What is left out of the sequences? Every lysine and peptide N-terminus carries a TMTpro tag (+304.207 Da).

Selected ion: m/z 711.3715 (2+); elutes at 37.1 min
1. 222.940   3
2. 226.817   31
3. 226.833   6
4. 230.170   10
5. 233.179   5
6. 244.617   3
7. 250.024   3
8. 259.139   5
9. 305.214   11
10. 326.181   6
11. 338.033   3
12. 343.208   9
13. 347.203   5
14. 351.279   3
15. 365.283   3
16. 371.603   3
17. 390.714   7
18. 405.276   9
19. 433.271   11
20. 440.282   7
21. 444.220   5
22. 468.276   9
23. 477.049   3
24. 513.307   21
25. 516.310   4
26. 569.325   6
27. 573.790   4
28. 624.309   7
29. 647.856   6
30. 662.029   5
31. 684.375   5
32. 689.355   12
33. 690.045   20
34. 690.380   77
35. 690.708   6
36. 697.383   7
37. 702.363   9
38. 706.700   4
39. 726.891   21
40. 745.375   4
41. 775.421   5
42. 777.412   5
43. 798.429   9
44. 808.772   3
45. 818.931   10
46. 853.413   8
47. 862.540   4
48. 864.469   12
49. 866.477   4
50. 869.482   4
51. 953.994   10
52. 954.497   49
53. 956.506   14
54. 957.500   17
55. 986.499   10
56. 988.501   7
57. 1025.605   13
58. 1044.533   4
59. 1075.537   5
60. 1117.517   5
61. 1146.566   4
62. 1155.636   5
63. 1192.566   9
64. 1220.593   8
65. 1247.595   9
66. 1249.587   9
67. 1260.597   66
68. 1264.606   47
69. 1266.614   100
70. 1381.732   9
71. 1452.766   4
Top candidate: YTQTYNATR
Confidence: more likely than not, 75%
Peak identities:
y3 +ATR 347.203
y5 +YN 624.309
y7 +QT 853.413
b1 +Y 468.276
b2 +T 569.325
b3 +Q 697.383
b4 +T 798.429
b6 +YN 1075.537
b7 +A 1146.566
y2-NH3 259.139
y4-NH3 444.220
a1 440.282
p-H2O 2+ 702.363
cleaved tag 305.214

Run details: Enzymatic digestion was performed using trypsin. Run on Orbitrap Fusion Lumos.